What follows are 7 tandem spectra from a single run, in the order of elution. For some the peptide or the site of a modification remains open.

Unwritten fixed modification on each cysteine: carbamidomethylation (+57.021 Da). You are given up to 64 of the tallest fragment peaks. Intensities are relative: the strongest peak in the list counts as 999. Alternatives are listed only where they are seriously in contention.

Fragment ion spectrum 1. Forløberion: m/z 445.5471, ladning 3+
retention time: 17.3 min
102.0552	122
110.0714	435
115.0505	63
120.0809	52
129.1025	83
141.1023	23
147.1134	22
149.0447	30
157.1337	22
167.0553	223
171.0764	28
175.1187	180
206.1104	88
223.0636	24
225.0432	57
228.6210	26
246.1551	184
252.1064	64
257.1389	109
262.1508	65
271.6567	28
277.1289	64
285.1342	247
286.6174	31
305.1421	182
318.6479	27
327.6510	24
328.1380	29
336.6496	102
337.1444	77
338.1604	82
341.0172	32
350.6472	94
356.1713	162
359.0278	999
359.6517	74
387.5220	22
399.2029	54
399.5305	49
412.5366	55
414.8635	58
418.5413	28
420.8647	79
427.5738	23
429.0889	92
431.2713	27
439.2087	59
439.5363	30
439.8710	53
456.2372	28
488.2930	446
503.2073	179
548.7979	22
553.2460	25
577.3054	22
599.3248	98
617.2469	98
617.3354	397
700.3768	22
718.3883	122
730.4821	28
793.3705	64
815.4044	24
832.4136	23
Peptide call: HFAM[+15.9949]NTEK[+114.0429]AR [confident, 99%]
Mods: oxidation on M4 and a diglycine remnant of ubiquitin on K8; Monoisotopic mass: 1333.6197 Da; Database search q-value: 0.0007
Fragment matches:
102.0552	122 "imm. E"
110.0714	435 "imm. H"
115.0505	63 "?"
120.0809	52 "imm. F"
129.1025	83 "?"
141.1023	23 "?"
147.1134	22 "?"
149.0447	30 "?"
157.1337	22 "?"
167.0553	223 "?"
171.0764	28 "?"
175.1187	180 "y1"
206.1104	88 "?"
223.0636	24 "?"
225.0432	57 "?"
228.6210	26 "?"
246.1551	184 "y2"
252.1064	64 "b4²⁺"
257.1389	109 "a2"
262.1508	65 "?"
271.6567	28 "?"
277.1289	64 "?"
285.1342	247 "b2"
286.6174	31 "?"
305.1421	182 "?"
318.6479	27 "?"
327.6510	24 "?"
328.1380	29 "?"
336.6496	102 "?"
337.1444	77 "?"
338.1604	82 "b3-H2O"
341.0172	32 "?"
350.6472	94 "b6-H2O²⁺"
356.1713	162 "b3"
359.0278	999 "?"
359.6517	74 "b6²⁺"
387.5220	22 "?"
399.2029	54 "?"
399.5305	49 "?"
412.5366	55 "?"
414.8635	58 "?"
418.5413	28 "?"
420.8647	79 "?"
427.5738	23 "?"
429.0889	92 "?"
431.2713	27 "?"
439.2087	59 "b4-CH4SO"
439.5363	30 "?"
439.8710	53 "parent-NH3³⁺"
456.2372	28 "?"
488.2930	446 "y3"
503.2073	179 "b4"
548.7979	22 "?"
553.2460	25 "?"
577.3054	22 "?"
599.3248	98 "y4-H2O"
617.2469	98 "b5"
617.3354	397 "y4"
700.3768	22 "y5-H2O"
718.3883	122 "y5"
730.4821	28 "?"
793.3705	64 "?"
815.4044	24 "y6-NH3"
832.4136	23 "?"

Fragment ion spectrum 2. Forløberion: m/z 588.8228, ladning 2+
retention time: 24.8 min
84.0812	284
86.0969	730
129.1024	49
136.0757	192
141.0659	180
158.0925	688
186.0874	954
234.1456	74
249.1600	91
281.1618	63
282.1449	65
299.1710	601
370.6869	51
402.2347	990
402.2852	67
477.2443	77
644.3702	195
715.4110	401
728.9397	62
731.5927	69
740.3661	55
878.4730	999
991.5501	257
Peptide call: NAIYAK[+114.0429]PASK [confident, 99%]
Mods: a diglycine remnant of ubiquitin on K6; Monoisotopic mass: 1175.6299 Da; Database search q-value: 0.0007
Fragment matches:
84.0812	284 "imm. K-NH3"
86.0969	730 "imm. L/I"
129.1024	49 "y1-H2O"
136.0757	192 "imm. Y"
141.0659	180 "?"
158.0925	688 "a2"
186.0874	954 "b2"
234.1456	74 "y2"
249.1600	91 "?"
281.1618	63 "b3-H2O"
282.1449	65 "b3-NH3"
299.1710	601 "b3"
370.6869	51 "?"
402.2347	990 "y4"
402.2852	67 "?"
477.2443	77 "int. YAK[+114.0429]"
644.3702	195 "y5"
715.4110	401 "y6"
728.9397	62 "?"
731.5927	69 "?"
740.3661	55 "?"
878.4730	999 "y7"
991.5501	257 "y8"

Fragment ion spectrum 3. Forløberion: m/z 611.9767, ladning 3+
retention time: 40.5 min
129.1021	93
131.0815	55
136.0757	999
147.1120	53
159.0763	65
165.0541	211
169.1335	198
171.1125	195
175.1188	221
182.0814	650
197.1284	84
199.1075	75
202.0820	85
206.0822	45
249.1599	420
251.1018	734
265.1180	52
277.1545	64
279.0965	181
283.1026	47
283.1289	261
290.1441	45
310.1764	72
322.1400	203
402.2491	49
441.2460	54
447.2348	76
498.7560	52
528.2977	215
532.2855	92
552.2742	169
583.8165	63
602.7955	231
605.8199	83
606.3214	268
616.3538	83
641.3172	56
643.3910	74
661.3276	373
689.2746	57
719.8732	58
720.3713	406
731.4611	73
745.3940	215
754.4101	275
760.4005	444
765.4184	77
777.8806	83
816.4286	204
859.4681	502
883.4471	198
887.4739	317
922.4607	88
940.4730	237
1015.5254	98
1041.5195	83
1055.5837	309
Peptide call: SNQSYPTPVVVEK[+114.0429]DR as its M+1 isotope [confident, 99%]
Mods: a diglycine remnant of ubiquitin on K13; Monoisotopic mass: 1831.9064 Da; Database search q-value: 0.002
Fragment matches:
129.1021	93 "?"
131.0815	55 "?"
136.0757	999 "imm. Y"
147.1120	53 "?"
159.0763	65 "?"
165.0541	211 "?"
169.1335	198 "?"
171.1125	195 "?"
175.1188	221 "y1"
182.0814	650 "?"
197.1284	84 "?"
199.1075	75 "?"
202.0820	85 "b2"
206.0822	45 "?"
249.1599	420 "?"
251.1018	734 "?"
265.1180	52 "?"
277.1545	64 "?"
279.0965	181 "?"
283.1026	47 "?"
283.1289	261 "?"
290.1441	45 "y2"
310.1764	72 "?"
322.1400	203 "?"
402.2491	49 "?"
441.2460	54 "?"
447.2348	76 "?"
498.7560	52 "?"
528.2977	215 "y8²⁺"
532.2855	92 "y3"
552.2742	169 "?"
583.8165	63 "?"
602.7955	231 "?"
605.8199	83 "?"
606.3214	268 "?"
616.3538	83 "?"
641.3172	56 "?"
643.3910	74 "?"
661.3276	373 "y4"
689.2746	57 "?"
719.8732	58 "?"
720.3713	406 "?"
731.4611	73 "?"
745.3940	215 "?"
754.4101	275 "?"
760.4005	444 "y5"
765.4184	77 "?"
777.8806	83 "?"
816.4286	204 "y13²⁺"
859.4681	502 "y6"
883.4471	198 "?"
887.4739	317 "?"
922.4607	88 "?"
940.4730	237 "?"
1015.5254	98 "?"
1041.5195	83 "?"
1055.5837	309 "y8"

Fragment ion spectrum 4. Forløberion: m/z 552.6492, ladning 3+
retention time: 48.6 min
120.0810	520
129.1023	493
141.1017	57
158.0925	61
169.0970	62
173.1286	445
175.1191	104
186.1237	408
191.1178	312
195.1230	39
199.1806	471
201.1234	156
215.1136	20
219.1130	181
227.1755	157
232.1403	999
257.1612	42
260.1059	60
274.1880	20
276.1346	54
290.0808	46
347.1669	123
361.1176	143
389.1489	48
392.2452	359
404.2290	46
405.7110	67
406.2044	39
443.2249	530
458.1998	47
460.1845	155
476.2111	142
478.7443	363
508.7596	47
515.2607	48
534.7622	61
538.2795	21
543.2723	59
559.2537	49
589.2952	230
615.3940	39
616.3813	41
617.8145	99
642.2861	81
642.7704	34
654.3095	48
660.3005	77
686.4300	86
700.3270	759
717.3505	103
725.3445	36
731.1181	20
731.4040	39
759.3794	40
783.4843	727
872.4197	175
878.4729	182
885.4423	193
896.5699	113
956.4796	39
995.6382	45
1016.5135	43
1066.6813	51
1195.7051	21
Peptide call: TVVCEAVIPAK[+114.0429]VVR as its M+1 isotope [confident, 99%]
Mods: a diglycine remnant of ubiquitin on K11; Monoisotopic mass: 1653.9236 Da; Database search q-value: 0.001
Fragment matches:
120.0810	520 "?"
129.1023	493 "?"
141.1017	57 "?"
158.0925	61 "y1-NH3"
169.0970	62 "?"
173.1286	445 "a2"
175.1191	104 "y1"
186.1237	408 "?"
191.1178	312 "?"
195.1230	39 "?"
199.1806	471 "?"
201.1234	156 "b2"
215.1136	20 "?"
219.1130	181 "?"
227.1755	157 "?"
232.1403	999 "?"
257.1612	42 "y2-NH3"
260.1059	60 "?"
274.1880	20 "y2"
276.1346	54 "?"
290.0808	46 "?"
347.1669	123 "?"
361.1176	143 "int. CEA"
389.1489	48 "int. VCE"
392.2452	359 "y6²⁺"
404.2290	46 "?"
405.7110	67 "?"
406.2044	39 "?"
443.2249	530 "?"
458.1998	47 "?"
460.1845	155 "int. VCEA"
476.2111	142 "?"
478.7443	363 "?"
508.7596	47 "?"
515.2607	48 "?"
534.7622	61 "?"
538.2795	21 "?"
543.2723	59 "?"
559.2537	49 "?"
589.2952	230 "?"
615.3940	39 "y4"
616.3813	41 "?"
617.8145	99 "?"
642.2861	81 "b6-H2O"
642.7704	34 "?"
654.3095	48 "?"
660.3005	77 "b6"
686.4300	86 "y5"
700.3270	759 "?"
717.3505	103 "?"
725.3445	36 "?"
731.1181	20 "?"
731.4040	39 "?"
759.3794	40 "b7"
783.4843	727 "y6"
872.4197	175 "?"
878.4729	182 "?"
885.4423	193 "?"
896.5699	113 "y7"
956.4796	39 "?"
995.6382	45 "y8"
1016.5135	43 "?"
1066.6813	51 "y9"
1195.7051	21 "y10"

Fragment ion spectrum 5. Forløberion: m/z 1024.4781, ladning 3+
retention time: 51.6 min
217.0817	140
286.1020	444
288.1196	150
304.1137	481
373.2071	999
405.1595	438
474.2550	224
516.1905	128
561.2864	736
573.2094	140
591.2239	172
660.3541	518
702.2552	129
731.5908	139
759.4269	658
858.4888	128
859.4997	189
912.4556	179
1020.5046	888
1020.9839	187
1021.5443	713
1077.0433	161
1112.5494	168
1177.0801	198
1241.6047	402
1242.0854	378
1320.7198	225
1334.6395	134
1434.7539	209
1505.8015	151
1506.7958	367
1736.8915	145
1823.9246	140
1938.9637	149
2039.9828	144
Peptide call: TSDTGEEEAITN[+0.9840]STEANGK[+114.0429]YVVVSTPEK [tentative, 60%]; TSDTGEEEAITNSTEAN[+0.9840]GK[+114.0429]YVVVSTPEK [doubtful, 25%]; TSDTGEEEAITNSTEANGK[+114.0429]YVVVSTPEK as its M+1 isotope [doubtful, 5%]
Fragment matches (best match):
217.0817	140 "int. DT"
286.1020	444 "b3-H2O"
288.1196	150 "int. TGE"
304.1137	481 "b3"
373.2071	999 "y3"
405.1595	438 "b4"
474.2550	224 "y4"
516.1905	128 "?"
561.2864	736 "y5"
573.2094	140 "b6-H2O"
591.2239	172 "b6"
660.3541	518 "y6"
702.2552	129 "b7-H2O"
731.5908	139 "?"
759.4269	658 "y7"
858.4888	128 "y8"
859.4997	189 "?"
912.4556	179 "?"
1020.5046	888 "?"
1020.9839	187 "?"
1021.5443	713 "y9"
1077.0433	161 "?"
1112.5494	168 "?"
1177.0801	198 "?"
1241.6047	402 "?"
1242.0854	378 "?"
1320.7198	225 "y11"
1334.6395	134 "?"
1434.7539	209 "y12"
1505.8015	151 "y13"
1506.7958	367 "?"
1736.8915	145 "?"
1823.9246	140 "?"
1938.9637	149 "?"
2039.9828	144 "?"

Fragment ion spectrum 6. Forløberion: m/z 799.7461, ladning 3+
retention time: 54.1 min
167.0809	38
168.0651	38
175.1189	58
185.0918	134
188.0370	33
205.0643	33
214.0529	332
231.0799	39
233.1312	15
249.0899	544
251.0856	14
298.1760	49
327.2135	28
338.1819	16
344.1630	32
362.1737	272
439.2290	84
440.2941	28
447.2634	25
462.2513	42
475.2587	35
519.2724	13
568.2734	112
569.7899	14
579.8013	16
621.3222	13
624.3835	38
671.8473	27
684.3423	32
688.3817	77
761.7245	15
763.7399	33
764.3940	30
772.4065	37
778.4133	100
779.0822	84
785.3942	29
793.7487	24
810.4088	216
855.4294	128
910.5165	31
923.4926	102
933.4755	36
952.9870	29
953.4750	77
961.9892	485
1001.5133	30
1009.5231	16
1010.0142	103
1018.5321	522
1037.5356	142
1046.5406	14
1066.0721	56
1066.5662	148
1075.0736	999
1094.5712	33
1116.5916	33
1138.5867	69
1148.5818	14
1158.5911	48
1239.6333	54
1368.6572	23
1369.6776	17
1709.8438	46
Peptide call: TM[+15.9949]LLGRPPFETTNLK[+114.0429]ETYR [confident, 99%]
Mods: oxidation on M2 and a diglycine remnant of ubiquitin on K15; Monoisotopic mass: 2396.2158 Da; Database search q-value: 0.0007
Fragment matches:
167.0809	38 "?"
168.0651	38 "?"
175.1189	58 "y1"
185.0918	134 "b2-CH4SO"
188.0370	33 "?"
205.0643	33 "?"
214.0529	332 "?"
231.0799	39 "b2-H2O"
233.1312	15 "?"
249.0899	544 "b2"
251.0856	14 "?"
298.1760	49 "b3-CH4SO"
327.2135	28 "int. LGR"
338.1819	16 "y2"
344.1630	32 "b3-H2O"
362.1737	272 "b3"
439.2290	84 "y3"
440.2941	28 "int. LLGR"
447.2634	25 "a4"
462.2513	42 "y6²⁺"
475.2587	35 "b4"
519.2724	13 "y7²⁺"
568.2734	112 "y4"
569.7899	14 "y8²⁺"
579.8013	16 "b10²⁺"
621.3222	13 "b11-H2O²⁺"
624.3835	38 "b6-CH4SO"
671.8473	27 "b12-H2O²⁺"
684.3423	32 "?"
688.3817	77 "b6"
761.7245	15 "?"
763.7399	33 "?"
764.3940	30 "?"
772.4065	37 "?"
778.4133	100 "parent-CH4SO³⁺"
779.0822	84 "?"
785.3942	29 "?"
793.7487	24 "parent-H2O³⁺"
810.4088	216 "y5"
855.4294	128 "y13²⁺"
910.5165	31 "?"
923.4926	102 "y6"
933.4755	36 "y14²⁺"
952.9870	29 "y15-H2O²⁺"
953.4750	77 "y15-NH3²⁺"
961.9892	485 "y15²⁺"
1001.5133	30 "?"
1009.5231	16 "y16-H2O²⁺"
1010.0142	103 "y16-NH3²⁺"
1018.5321	522 "y16²⁺"
1037.5356	142 "y7"
1046.5406	14 "?"
1066.0721	56 "y17-H2O²⁺"
1066.5662	148 "y17-NH3²⁺"
1075.0736	999 "y17²⁺"
1094.5712	33 "?"
1116.5916	33 "y18-CH4SO²⁺"
1138.5867	69 "y8"
1148.5818	14 "y18²⁺"
1158.5911	48 "b10"
1239.6333	54 "y9"
1368.6572	23 "y10"
1369.6776	17 "?"
1709.8438	46 "y13"

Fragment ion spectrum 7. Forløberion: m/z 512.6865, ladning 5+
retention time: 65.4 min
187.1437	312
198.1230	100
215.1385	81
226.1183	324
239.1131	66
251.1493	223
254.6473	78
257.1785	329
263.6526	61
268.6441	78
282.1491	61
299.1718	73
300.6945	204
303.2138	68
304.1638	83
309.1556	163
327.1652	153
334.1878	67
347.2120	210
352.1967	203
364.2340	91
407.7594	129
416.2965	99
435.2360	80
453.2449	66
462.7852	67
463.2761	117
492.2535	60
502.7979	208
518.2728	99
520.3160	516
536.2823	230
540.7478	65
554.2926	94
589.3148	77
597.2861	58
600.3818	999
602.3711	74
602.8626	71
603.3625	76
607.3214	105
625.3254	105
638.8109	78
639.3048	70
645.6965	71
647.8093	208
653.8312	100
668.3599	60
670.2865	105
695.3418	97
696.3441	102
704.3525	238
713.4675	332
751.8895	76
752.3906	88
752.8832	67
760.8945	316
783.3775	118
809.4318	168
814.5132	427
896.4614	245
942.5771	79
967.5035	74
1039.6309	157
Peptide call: TLHTTASNW[+31.9898]LHLIPQTLSPLKR [fairly confident, 85%]; none of these [doubtful, 15%]
Mods: dioxidation on W9; Monoisotopic mass: 2558.3969 Da; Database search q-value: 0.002
Fragment matches:
187.1437	312 "a2"
198.1230	100 "int. PQ-CO"
215.1385	81 "b2"
226.1183	324 "int. PQ"
239.1131	66 "int. HT"
251.1493	223 "int. LH"
254.6473	78 "?"
257.1785	329 "y4²⁺"
263.6526	61 "?"
268.6441	78 "b5-H2O²⁺"
282.1491	61 "?"
299.1718	73 "?"
300.6945	204 "y5²⁺"
303.2138	68 "y2"
304.1638	83 "b6-H2O²⁺"
309.1556	163 "int. PQT-H2O"
327.1652	153 "int. PQT"
334.1878	67 "b3-H2O"
347.2120	210 "y9³⁺"
352.1967	203 "b3"
364.2340	91 "int. LHL"
407.7594	129 "y7²⁺"
416.2965	99 "y3"
435.2360	80 "b4-H2O"
453.2449	66 "b4"
462.7852	67 "y8-H2O²⁺"
463.2761	117 "y8-NH3²⁺"
492.2535	60 "?"
502.7979	208 "?"
518.2728	99 "?"
520.3160	516 "y9²⁺"
536.2823	230 "b5-H2O"
540.7478	65 "?"
554.2926	94 "b5"
589.3148	77 "?"
597.2861	58 "?"
600.3818	999 "y5"
602.3711	74 "?"
602.8626	71 "?"
603.3625	76 "?"
607.3214	105 "b6-H2O"
625.3254	105 "b6"
638.8109	78 "b11-H2O²⁺"
639.3048	70 "b11-NH3²⁺"
645.6965	71 "y16³⁺"
647.8093	208 "b11²⁺"
653.8312	100 "?"
668.3599	60 "?"
670.2865	105 "?"
695.3418	97 "b12-H2O²⁺"
696.3441	102 "?"
704.3525	238 "b12²⁺"
713.4675	332 "y6"
751.8895	76 "b13-H2O²⁺"
752.3906	88 "b13-H2O²⁺ M+1"
752.8832	67 "?"
760.8945	316 "b13²⁺"
783.3775	118 "?"
809.4318	168 "?"
814.5132	427 "y7"
896.4614	245 "?"
942.5771	79 "y8"
967.5035	74 "?"
1039.6309	157 "y9"

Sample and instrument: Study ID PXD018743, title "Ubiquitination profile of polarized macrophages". Origin (species): Mus musculus. Conditions of this sample: material: macrophages; treatment: lipopolysaccharide; extract: K-ε-GG ubiquitin remnant peptide enrichment. Digestion enzyme: trypsin. Spectra were acquired by HCD fragmentation; the instrument was Q Exactive.